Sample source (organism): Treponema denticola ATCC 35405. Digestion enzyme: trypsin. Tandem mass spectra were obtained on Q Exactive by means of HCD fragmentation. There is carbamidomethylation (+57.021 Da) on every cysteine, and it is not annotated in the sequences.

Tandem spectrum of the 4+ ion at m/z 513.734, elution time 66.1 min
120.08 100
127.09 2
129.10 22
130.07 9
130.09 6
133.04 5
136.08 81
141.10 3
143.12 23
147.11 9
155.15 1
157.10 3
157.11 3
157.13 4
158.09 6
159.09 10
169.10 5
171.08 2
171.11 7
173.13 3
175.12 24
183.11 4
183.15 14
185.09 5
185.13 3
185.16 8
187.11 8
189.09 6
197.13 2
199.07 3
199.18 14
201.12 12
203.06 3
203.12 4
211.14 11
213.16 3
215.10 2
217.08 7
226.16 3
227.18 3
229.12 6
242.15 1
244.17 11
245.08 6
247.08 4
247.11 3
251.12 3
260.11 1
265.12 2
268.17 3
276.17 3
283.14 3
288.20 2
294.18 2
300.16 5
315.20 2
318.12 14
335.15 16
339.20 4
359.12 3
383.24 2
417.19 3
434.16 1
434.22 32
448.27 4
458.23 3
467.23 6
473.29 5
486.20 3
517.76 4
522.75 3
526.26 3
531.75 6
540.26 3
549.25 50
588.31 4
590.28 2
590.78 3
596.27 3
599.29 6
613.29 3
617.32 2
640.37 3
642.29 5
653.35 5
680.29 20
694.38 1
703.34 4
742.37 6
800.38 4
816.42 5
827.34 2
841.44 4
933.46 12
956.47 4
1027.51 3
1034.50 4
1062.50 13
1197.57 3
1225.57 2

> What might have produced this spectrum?
YKRPSWDEYFMDVCR
Confidence: 0.99

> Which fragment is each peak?
120.08 F immonium | 133.04 C(cam) immonium | 136.08 Y immonium | 157.10 int. PS-CO | 157.11 y1-H2O | 158.09 y1-NH3 | 159.09 W immonium | 175.12 y1 | 185.09 int. PS | 187.11 int. DV-CO | 215.10 int. DV | 217.08 int. DE-CO | 245.08 int. DE | 247.08 int. MD | 260.11 int. VC | 318.12 y2-NH3 | 335.15 y2 | 417.19 y3-NH3 | 434.22 y3 | 448.27 b3 | 458.23 b7-H2O 2+ | 467.23 b7 2+ | 486.20 int. PSWD | 522.75 b8-H2O 2+ | 531.75 b8 2+ | 549.25 y4 | 613.29 b9 2+ | 680.29 y5 | 933.46 b7 | 1034.50 a8 | 1062.50 b8 | 1197.57 a9 | 1225.57 b9
Probably co-isolated: GLEVLADVTEEHVK/3 at m/z 513.61, with 147.11 y1 | 171.11 b2 | 300.16 b3 | 383.24 y3 | 742.37 y6 | 956.47 y8 | 1027.51 y9